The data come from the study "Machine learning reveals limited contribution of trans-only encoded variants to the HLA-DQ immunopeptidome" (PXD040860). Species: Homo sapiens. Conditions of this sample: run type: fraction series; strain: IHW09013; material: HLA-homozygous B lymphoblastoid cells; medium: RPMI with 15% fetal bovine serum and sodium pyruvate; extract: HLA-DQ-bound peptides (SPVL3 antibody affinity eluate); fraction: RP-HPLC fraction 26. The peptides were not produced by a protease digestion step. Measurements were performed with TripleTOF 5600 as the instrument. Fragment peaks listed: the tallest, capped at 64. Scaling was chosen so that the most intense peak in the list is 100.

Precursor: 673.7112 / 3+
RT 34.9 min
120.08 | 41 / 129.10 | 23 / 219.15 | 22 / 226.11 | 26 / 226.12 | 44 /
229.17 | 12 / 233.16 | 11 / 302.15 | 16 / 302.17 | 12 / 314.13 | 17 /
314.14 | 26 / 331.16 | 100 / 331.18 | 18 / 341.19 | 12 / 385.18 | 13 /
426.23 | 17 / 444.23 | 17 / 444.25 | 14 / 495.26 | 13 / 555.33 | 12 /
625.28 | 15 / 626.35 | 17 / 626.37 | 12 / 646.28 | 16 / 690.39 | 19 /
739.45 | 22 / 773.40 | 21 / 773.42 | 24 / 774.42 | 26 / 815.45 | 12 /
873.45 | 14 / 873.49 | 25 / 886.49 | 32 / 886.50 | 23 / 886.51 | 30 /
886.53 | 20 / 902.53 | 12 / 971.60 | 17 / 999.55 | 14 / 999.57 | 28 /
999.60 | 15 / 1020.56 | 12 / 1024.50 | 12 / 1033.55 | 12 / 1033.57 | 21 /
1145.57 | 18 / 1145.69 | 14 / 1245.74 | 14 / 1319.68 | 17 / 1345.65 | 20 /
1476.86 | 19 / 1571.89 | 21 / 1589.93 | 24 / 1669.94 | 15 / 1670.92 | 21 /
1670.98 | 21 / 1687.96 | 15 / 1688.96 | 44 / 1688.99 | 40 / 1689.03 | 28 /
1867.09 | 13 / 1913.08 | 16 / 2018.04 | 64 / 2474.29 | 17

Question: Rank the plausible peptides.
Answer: LPSEKAIFLFVDKTVPQS
Confidence: 99%

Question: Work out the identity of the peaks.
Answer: 331.16 -> y3+ | 1688.96 -> b15+ | 120.08 -> F immonium | 314.14 -> y3-NH3+ | 774.42 -> y7+ | 873.49 -> y8+ | 1589.93 -> b14+ | 886.50 -> b8+ | 739.45 -> b7+ | 1670.98 -> b15-H2O+ | 1571.89 -> b14-H2O+ | 626.35 -> b6+ | 971.60 -> a9+ | 999.60 -> b9+ | 1245.74 -> b11+ | 444.25 -> int VDKT | 1020.56 -> y9+ | 555.33 -> b5+

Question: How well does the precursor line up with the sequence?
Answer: +1.5 ppm, based on a calculated m/z of 673.7102.

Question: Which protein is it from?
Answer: Gamma-aminobutyric acid receptor-associated protein-like 2 (GABARAPL2, P60520), residues 70 to 87.

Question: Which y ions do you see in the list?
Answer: y3, y7, y8 and y9.

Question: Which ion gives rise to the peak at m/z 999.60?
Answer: Assignment for m/z 999.60: b9+, i.e. the first 9 residues (LPSEKAIFL), charge 1+.